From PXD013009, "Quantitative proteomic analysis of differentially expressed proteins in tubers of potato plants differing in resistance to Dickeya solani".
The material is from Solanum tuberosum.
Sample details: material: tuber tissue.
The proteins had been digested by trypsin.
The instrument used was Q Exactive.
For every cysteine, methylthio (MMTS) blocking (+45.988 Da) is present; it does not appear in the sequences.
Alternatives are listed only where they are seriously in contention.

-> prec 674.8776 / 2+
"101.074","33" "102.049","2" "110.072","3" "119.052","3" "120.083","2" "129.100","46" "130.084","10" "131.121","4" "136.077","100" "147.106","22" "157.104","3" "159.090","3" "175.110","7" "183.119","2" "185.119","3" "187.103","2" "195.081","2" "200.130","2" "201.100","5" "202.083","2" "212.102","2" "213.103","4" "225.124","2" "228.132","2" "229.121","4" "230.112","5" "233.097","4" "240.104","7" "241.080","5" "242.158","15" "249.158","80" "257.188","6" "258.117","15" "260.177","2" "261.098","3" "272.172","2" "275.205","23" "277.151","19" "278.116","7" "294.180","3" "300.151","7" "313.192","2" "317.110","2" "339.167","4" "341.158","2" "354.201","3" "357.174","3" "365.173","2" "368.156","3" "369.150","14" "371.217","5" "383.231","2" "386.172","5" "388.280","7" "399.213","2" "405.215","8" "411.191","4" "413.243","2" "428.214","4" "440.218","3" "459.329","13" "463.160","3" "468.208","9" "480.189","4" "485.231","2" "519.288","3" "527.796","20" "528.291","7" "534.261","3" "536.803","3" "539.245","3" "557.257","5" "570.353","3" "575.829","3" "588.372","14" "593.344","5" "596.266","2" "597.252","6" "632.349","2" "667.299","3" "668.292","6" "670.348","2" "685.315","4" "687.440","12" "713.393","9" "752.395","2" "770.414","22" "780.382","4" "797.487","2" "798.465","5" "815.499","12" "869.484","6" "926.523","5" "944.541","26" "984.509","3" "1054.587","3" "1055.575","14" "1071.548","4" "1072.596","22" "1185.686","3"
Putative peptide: YLQEQVEAIKK (high)
Explained intensity: 57%
Cleavages seen: 8 of 10
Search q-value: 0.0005
Observed mass: 1347.741 Da
Explained peaks:
129.100: y1-18
130.084: y1-17
136.077: imm. Y
228.132: int. QV
249.158: a2
275.205: y2
277.151: b2
339.167: int. EQV-18
357.174: int. EQV
405.215: b3
428.214: int. QVEA
459.329: y4
527.796: y9-18(2+)
528.291: y9-17(2+)
534.261: b4
536.803: y9(2+)
570.353: y5-18
588.372: y5
593.344: y10(2+)
687.440: y6
797.487: y7-18
798.465: y7-17
815.499: y7
926.523: y8-18
944.541: y8
1054.587: y9-18
1055.575: y9-17
1072.596: y9
1185.686: y10
Likely interfering peptide: YNSDVGPSGTPVR [z=2] - y7 713.393, y8 770.414, y9 869.484, y10 984.509, y11 1071.548